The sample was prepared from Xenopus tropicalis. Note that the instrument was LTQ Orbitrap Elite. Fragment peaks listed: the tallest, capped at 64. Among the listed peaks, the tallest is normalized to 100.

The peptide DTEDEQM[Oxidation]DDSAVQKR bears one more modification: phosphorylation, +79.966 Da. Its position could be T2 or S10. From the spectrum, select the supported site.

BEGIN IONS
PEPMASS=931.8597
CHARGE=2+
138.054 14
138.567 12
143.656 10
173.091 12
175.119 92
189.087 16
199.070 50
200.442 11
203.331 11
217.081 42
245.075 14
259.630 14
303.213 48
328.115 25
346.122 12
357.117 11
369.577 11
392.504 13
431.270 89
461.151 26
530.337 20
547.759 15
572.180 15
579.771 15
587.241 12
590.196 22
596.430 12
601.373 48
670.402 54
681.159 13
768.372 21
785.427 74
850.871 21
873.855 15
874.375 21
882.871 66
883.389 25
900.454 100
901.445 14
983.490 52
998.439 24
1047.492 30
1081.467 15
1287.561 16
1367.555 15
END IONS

S10, not T2, is consistent with b2 at 217.081, b4 at 461.151 and y7 at 883.389. S10 is the site: DTEDEQM[Oxidation]DDS[Phospho]AVQKR.

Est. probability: 0.99
Assigned peaks: {"175.12": "y1", "189.09": "a2", "199.07": "b2-H2O", "217.08": "b2", "245.08": "int(ED)", "303.21": "y2", "328.12": "b3-H2O", "346.12": "b3", "431.27": "y3", "461.15": "b4", "530.34": "y4", "572.18": "b5-H2O", "590.20": "b5", "601.37": "y5", "670.40": "y6-H3PO4", "768.37": "y6", "785.43": "y7-H3PO4", "882.87": "precursor-H3PO4²⁺", "883.39": "y7", "900.45": "y8-H3PO4", "901.45": "y8-H3PO4+i", "998.44": "y8", "1047.49": "y9-H3PO4", "1081.47": "y9-CH4SO"}